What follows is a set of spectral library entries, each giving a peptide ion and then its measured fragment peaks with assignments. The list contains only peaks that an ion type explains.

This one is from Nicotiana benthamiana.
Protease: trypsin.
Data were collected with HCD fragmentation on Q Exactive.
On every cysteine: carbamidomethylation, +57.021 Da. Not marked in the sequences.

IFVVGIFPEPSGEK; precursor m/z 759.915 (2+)
219.1482 -> I=58 "internal-FV-28"
227.1013 -> I=46 "internal-PE"
233.1645 -> I=504 "a(2)"
247.1430 -> I=88 "internal-FV"
256.1660 -> I=58 "internal-VVG"
261.1593 -> I=1000 "b(2)"
270.1805 -> I=58 "internal-VGI"
318.1800 -> I=45 "internal-GIF"
360.2278 -> I=356 "b(3)"
369.2498 -> I=49 "internal-VVGI"
371.1562 -> I=43 "internal-EPSG"
403.2313 -> I=55 "internal-FVVG"
417.2504 -> I=136 "internal-VGIF"
488.3215 -> I=73 "a(5)"
499.2507 -> I=45 "y(5)-18"
516.3180 -> I=135 "b(5)"
517.2605 -> I=628 "y(5)"
646.3054 -> I=54 "y(6)"
725.3434 -> I=57 "y(7)-18"
743.3561 -> I=868 "y(7)"
872.4143 -> I=73 "y(8)-18"
890.4244 -> I=644 "y(8)"
1003.5112 -> I=156 "y(9)"
1060.5292 -> I=745 "y(10)"
1141.5837 -> I=39 "y(11)-18"
1159.5981 -> I=461 "y(11)"
1258.6691 -> I=170 "y(12)"
P(correct): 99%

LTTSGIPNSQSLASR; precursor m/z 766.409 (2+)
158.0914 -> I=18 "y(1)-17"
175.1193 -> I=49 "y(1)"
187.1434 -> I=36 "a(2)"
197.1279 -> I=37 "b(2)-18"
201.1225 -> I=17 "internal-SL"
212.1020 -> I=10 "internal-PN"
215.1387 -> I=52 "b(2)"
228.0971 -> I=29 "internal-TSG-18"
246.1073 -> I=27 "internal-TSG"
258.1451 -> I=28 "internal-SGI"
298.1762 -> I=38 "b(3)-18"
333.1888 -> I=26 "y(3)"
347.1565 -> I=22 "internal-TTSG"
359.1910 -> I=30 "internal-TSGI"
427.1969 -> I=11 "internal-PNSQ"
432.2445 -> I=24 "a(5)"
442.2281 -> I=77 "b(5)-18"
460.2362 -> I=58 "b(5)"
480.2476 -> I=78 "y(9)^2"
533.3023 -> I=26 "y(5)"
545.3305 -> I=42 "a(6)"
555.3141 -> I=59 "b(6)-18"
573.3243 -> I=25 "b(6)"
659.3476 -> I=54 "y(13)^2"
748.3945 -> I=37 "y(7)"
862.4377 -> I=23 "y(8)"
942.4649 -> I=43 "y(9)-17"
959.4877 -> I=1000 "y(9)"
1072.5735 -> I=40 "y(10)"
1129.5918 -> I=77 "y(11)"
1216.6278 -> I=59 "y(12)"
1317.6765 -> I=49 "y(13)"
P(correct): 99%

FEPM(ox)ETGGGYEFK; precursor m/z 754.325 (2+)
216.0982 -> I=33 "internal-TGG"
249.1234 -> I=198 "a(2)"
273.1205 -> I=30 "internal-TGGG"
277.1167 -> I=106 "b(2)"
294.1807 -> I=164 "y(2)"
374.1364 -> I=105 "internal-EPM(ox)"
423.2257 -> I=37 "y(3)"
567.7402 -> I=38 "y(10)^2"
584.2672 -> I=253 "y(11)-64^2"
607.2671 -> I=65 "y(11)-18^2"
616.2668 -> I=1000 "y(11)^2"
700.3329 -> I=38 "y(6)"
757.3487 -> I=140 "y(7)"
858.3931 -> I=185 "y(8)"
969.4282 -> I=59 "y(9)-18"
987.4357 -> I=251 "y(9)"
1231.5231 -> I=167 "y(11)"
P(correct): 99%